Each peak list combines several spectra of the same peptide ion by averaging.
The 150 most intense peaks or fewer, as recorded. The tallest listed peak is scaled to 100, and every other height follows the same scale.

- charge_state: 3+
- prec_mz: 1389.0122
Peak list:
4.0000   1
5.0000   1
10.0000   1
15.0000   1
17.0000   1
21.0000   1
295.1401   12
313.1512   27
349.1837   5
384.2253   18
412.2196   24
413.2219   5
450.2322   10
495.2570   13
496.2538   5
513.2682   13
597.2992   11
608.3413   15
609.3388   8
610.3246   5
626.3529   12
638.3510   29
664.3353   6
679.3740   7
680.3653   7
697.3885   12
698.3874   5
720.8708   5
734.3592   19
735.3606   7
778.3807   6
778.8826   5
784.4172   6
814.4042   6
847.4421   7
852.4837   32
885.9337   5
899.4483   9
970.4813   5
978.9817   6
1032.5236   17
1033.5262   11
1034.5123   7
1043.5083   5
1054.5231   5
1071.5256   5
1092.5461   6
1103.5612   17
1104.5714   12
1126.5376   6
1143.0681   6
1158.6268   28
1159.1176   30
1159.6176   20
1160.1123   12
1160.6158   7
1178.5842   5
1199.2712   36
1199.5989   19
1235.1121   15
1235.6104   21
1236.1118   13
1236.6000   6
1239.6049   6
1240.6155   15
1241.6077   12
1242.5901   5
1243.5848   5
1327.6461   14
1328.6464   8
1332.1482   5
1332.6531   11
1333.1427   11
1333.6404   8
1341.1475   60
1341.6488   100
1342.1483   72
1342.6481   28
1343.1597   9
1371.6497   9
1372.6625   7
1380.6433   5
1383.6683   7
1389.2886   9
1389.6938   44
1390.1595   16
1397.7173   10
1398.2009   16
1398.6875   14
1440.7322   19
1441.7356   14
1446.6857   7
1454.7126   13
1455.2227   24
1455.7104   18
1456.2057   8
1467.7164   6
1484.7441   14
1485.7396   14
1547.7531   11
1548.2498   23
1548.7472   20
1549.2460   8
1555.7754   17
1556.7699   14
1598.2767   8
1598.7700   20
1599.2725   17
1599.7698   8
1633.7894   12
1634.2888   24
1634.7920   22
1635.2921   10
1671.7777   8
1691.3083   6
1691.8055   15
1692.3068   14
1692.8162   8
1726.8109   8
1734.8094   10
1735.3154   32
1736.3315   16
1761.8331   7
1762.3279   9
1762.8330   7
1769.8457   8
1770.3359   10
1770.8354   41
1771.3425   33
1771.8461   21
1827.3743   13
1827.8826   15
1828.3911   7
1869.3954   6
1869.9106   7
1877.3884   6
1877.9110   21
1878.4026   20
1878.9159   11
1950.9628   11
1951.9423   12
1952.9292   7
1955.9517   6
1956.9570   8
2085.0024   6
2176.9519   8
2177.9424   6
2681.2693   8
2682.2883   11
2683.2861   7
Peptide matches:
* PTNVTLASDATWNIPDNATVQSVVDDLSHAGQIHFTSSR: 99%
Molecular formula: C179H278N52O63 | Explained intensity: 67%
Labelled peaks:
y3	349.18
y4	450.23
y5	597.30
y6	734.36
y7	847.44
y9	1032.52
y10	1103.56
y11	1240.62
y12	1327.65
y12^2+	664.34
y13	1440.73
y13^2+	720.87
y14	1555.78
y14^2+	778.38
y16	1769.85
y18	1955.95
y23^2+	1235.11
y25	2681.27
y25^2+	1341.15
y27^2+	1454.71
y28^2+	1547.75
y29^2+	1598.28
y30^2+	1633.79
y31^2+	1691.31
y32^2+	1734.81
y35^2+	1877.39
b3	313.15
b4	412.22
b5	513.27
b6	626.35
b7	697.39
b8	784.42
b9	899.45
b10	970.48
b11	1071.53
b13	1371.65
b14	1484.74
y25-18^2+	1332.15
y25-17^2+	1332.65
y33-17^2+	1761.83
b3-18	295.14
b5-18	495.26
b6-18	608.34
b7-18	679.37
b7-17	680.37
b12-18	1239.60
b14-17	1467.72
a4	384.23
b4 iso1	413.22
b5-18 iso1	496.25
b6-18 iso1	609.34
b7 iso1	698.39
y6 iso1	735.36
y14^2+ iso1	778.88
y9 iso1	1033.53
y9 iso2	1034.51
y10 iso1	1104.57
y23^2+ iso1	1235.61
y23^2+ iso2	1236.11
y23^2+ iso3	1236.60
y11 iso1	1241.61
y12 iso1	1328.65
y25-17^2+ iso1	1333.14
y25-17^2+ iso2	1333.64
y25^2+ iso1	1341.65
y25^2+ iso2	1342.15
y25^2+ iso3	1342.65
b13 iso1	1372.66
y13 iso1	1441.74
y27^2+ iso1	1455.22
y27^2+ iso2	1455.71
y27^2+ iso3	1456.21
b14 iso1	1485.74
y28^2+ iso1	1548.25
y28^2+ iso2	1548.75
y28^2+ iso3	1549.25
y14 iso1	1556.77
y29^2+ iso1	1598.77
y29^2+ iso2	1599.27
y29^2+ iso3	1599.77
y30^2+ iso1	1634.29
y30^2+ iso2	1634.79
y30^2+ iso3	1635.29
y31^2+ iso1	1691.81
y31^2+ iso2	1692.31
y31^2+ iso3	1692.82
y32^2+ iso1	1735.32
y33-17^2+ iso1	1762.33
y33-17^2+ iso2	1762.83
y35^2+ iso1	1877.91
y35^2+ iso2	1878.40
y35^2+ iso3	1878.92
y18 iso1	1956.96
y25 iso1	2682.29
y25 iso2	2683.29

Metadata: The biological material was derived from Escherichia coli. Method used for fragmentation: HCD.